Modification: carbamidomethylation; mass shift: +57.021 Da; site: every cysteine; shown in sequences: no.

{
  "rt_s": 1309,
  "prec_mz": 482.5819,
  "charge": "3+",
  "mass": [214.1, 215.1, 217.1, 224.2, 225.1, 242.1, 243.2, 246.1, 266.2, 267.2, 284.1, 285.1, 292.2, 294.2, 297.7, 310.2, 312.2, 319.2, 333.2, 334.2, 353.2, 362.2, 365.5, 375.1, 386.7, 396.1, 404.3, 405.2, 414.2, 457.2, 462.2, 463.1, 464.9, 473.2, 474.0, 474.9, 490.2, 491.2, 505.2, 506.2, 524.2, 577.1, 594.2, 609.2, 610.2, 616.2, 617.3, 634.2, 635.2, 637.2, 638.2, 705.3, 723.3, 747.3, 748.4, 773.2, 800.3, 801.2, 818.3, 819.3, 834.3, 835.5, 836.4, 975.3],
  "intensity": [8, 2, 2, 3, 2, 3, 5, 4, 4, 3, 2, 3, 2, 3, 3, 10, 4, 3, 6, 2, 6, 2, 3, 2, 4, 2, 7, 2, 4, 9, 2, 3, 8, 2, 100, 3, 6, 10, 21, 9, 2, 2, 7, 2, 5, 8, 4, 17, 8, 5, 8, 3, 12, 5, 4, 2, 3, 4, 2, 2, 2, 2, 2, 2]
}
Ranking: {"LTQKPSSDDVPMK": 0.80}
Labelled peaks: y4-NH3 (457.2), y4 (474.0), y4 iso1 (474.9)

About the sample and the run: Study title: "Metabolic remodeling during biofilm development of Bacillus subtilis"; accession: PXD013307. Taxonomy: Bacillus subtilis subsp. subtilis NCIB 3610 = ATCC 6051 = DSM 10. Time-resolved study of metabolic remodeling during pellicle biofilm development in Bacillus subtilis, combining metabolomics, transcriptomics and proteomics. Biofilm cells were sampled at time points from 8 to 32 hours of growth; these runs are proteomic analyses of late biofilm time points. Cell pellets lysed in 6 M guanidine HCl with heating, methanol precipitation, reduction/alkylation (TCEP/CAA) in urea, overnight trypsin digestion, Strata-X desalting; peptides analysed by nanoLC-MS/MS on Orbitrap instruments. Sample details: strain: NCIB 3610; material: pellicle biofilm cells; time: 28 h. Cleaved with trypsin. Fragment ions were generated by HCD. The fragment scans are low resolution (about ±0.5 m/z).